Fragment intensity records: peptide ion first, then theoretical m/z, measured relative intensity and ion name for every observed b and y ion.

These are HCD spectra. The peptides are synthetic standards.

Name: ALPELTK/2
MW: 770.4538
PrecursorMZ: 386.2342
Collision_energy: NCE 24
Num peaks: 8
147.113 1 y1
185.128 20 b2
248.160 3 y2
294.174 76 y5++
350.716 1 y6++
361.245 7 y3
490.287 4 y4
587.340 100 y5

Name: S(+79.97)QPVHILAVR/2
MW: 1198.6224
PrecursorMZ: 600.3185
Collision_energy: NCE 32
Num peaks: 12
175.119 31 y1
274.187 3 y2
296.064 3 b2
345.224 15 y3
354.729 58 y6++
404.264 5 y7++
452.790 100 y8++
458.309 57 y4
571.393 64 y5
708.452 72 y6
807.520 45 y7
904.573 81 y8

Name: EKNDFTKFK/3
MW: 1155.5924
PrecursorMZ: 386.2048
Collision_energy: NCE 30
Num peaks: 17
147.113 79 y1
211.642 2 y3++
258.145 10 b2
262.166 11 y4++
294.181 100 y2
335.700 33 y5++
393.213 12 y6++
422.276 47 y3
450.235 10 y7++
487.215 15 b4
505.751 9 b8++
514.282 9 y8++
523.324 75 y4
634.283 4 b5
670.392 20 y5
785.419 16 y6
899.462 3 y7

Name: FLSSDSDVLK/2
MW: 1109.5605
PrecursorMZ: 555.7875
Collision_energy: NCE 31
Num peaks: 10
147.113 5 y1
260.197 4 y2
261.160 18 b2
348.192 3 b3
359.265 4 y3
561.324 8 y5
676.351 6 y6
763.383 12 y7
850.415 100 y8
963.499 9 y9

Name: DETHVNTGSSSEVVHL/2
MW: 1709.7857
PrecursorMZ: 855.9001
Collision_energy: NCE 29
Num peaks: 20
245.077 9 b2
269.161 100 y2
368.229 16 y3
467.298 7 y4
483.183 46 b4
582.252 33 b5
622.755 4 b12++
683.341 19 y13++
696.295 16 b6
733.865 12 y14++
770.404 4 y7
790.353 15 b15++
857.436 5 y8
914.458 10 y9
1015.505 6 y10
1129.548 30 y11
1228.617 10 y12
1244.503 7 b12
1343.571 10 b13
1442.639 8 b14

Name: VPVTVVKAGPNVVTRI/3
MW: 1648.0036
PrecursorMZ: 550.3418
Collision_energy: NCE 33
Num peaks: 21
197.128 47 b2
288.203 1 y2
296.197 4 b3
389.251 5 y3
397.245 8 b4
399.745 3 y7++
488.319 12 y4
496.313 4 b5
527.822 30 y10++
577.356 37 y11++
587.388 4 y5
626.890 18 y12++
677.414 100 y13++
701.430 3 y6
726.948 33 y14++
775.475 10 y15++
798.483 10 y7
855.505 29 y8
926.542 33 y9
1054.637 13 y10
1153.705 6 y11

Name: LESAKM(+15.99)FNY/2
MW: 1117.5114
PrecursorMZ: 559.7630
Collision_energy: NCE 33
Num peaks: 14
182.081 57 y1
243.134 100 b2
296.124 7 y2
330.166 6 b3
443.193 4 y3
529.298 4 b5
590.228 8 y4
676.333 9 b6
718.323 12 y5
789.360 8 y6
823.402 9 b7
876.392 46 y7
937.445 9 b8
1005.435 10 y8

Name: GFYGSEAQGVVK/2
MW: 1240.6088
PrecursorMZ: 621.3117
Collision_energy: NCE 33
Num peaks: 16
147.113 18 y1
205.097 19 b2
246.181 21 y2
345.250 5 y3
368.160 9 b3
402.271 29 y4
425.182 3 b4
512.214 2 b5
519.267 5 y10++
530.330 11 y5
601.367 34 y6
730.409 19 y7
817.441 37 y8
874.463 100 y9
897.374 1 b9
1037.526 30 y10

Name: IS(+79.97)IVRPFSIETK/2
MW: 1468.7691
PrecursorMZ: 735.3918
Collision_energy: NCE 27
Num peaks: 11
147.113 23 y1
248.160 100 y2
377.203 13 y3
490.287 3 y4
577.319 5 y5
595.351 23 y10++
649.343 3 b5
821.440 20 y7
977.541 5 y8
1076.610 3 y9
1222.623 8 b10

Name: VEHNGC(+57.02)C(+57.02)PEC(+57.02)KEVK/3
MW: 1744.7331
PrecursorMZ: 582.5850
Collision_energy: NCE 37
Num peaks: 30
147.113 75 y1
229.118 14 b2
246.181 59 y2
269.124 6 b5++
332.178 8 y5++
349.140 11 b6++
366.177 38 b3
375.224 13 y3
445.226 25 y7++
480.220 16 b4
503.319 15 y4
525.241 6 y8++
537.242 26 b5
542.203 3 b9++
605.257 5 y9++
633.767 8 y10++
663.349 51 y5
686.266 7 b11++
690.789 18 y11++
697.272 41 b6
750.787 18 b12++
759.318 16 y12++
792.392 25 y6
857.303 22 b7
889.445 100 y7
1049.475 13 y8
1083.398 7 b9
1243.429 4 b10
1266.528 8 y10
1380.570 7 y11